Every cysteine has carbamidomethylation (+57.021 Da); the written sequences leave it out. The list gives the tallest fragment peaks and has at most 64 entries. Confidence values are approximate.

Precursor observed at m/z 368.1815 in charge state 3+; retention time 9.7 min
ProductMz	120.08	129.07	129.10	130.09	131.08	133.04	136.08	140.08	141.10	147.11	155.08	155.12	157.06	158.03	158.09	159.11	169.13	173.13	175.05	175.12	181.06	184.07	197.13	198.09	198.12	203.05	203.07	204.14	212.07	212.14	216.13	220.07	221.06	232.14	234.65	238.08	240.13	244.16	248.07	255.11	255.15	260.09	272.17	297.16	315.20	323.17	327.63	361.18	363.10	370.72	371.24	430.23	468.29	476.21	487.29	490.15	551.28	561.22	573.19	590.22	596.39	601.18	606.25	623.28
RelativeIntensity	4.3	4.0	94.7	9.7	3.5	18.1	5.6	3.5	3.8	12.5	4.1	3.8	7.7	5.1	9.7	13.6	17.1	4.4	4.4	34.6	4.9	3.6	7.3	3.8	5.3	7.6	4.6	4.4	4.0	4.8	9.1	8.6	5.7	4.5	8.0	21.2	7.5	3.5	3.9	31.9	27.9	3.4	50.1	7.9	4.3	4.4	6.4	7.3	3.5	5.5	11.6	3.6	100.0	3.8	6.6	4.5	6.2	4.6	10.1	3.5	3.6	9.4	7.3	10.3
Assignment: CSDGSKPVPR [almost certain]
Modifications: only the fixed ones; Calculated monoisotopic mass: 1101.5237 Da; Bonds covered: 7 of 9; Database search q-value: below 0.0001; From protein: Group XIIA secretory phospholipase A2 (Pla2g12a, Q9EPR2); Location: 70-79; Observed mass: 1101.523 Da
Peaks accounted for:
* 133.04 = a1
* 158.09 = y1-NH3
* 175.12 = y1
* 220.07 = a2
* 234.65 = y4 2+
* 248.07 = b2
* 255.15 = y2-NH3
* 260.09 = int(SDG)
* 272.17 = y2
* 363.10 = b3
* 370.72 = y7 2+
* 371.24 = y3
* 468.29 = y4
* 596.39 = y5

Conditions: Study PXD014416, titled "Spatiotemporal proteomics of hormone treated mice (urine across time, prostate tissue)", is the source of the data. Sample source (organism): Mus musculus. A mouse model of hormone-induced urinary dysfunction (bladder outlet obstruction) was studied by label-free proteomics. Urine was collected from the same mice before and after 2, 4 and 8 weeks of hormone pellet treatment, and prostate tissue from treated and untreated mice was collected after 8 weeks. The sample: material: prostate; treatment: untreated; time: 8 weeks. Digestion enzyme: trypsin. MS/MS on Q Exactive, fragmentation by HCD.